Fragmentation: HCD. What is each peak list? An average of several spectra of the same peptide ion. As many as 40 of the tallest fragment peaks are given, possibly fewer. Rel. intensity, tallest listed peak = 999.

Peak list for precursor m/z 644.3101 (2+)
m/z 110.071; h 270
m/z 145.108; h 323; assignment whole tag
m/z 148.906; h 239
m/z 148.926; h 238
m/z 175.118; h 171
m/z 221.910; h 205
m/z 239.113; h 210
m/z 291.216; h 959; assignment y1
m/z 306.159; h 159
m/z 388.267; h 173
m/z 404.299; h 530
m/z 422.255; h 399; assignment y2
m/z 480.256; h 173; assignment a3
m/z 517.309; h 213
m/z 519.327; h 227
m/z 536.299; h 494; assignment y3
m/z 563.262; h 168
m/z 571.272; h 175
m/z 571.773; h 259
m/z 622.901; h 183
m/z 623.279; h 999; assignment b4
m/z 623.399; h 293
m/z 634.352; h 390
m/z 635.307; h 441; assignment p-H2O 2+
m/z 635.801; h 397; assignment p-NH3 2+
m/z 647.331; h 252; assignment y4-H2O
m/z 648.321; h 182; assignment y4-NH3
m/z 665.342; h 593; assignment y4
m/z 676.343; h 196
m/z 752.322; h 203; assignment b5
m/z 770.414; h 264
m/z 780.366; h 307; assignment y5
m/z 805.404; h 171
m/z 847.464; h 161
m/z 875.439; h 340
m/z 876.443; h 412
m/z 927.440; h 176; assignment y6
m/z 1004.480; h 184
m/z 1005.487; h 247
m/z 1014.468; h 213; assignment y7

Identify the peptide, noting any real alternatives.
[+144.1021]-ESFDENMK[+144.1021]
Confidence: 0.99

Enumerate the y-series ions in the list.
y1, y2, y3, y4, y5, y6 and y7.

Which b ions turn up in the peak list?
b4 and b5.

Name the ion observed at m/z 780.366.
For m/z 780.366, the assignment is y5: the last 5 residues (DENMK), charge 1+.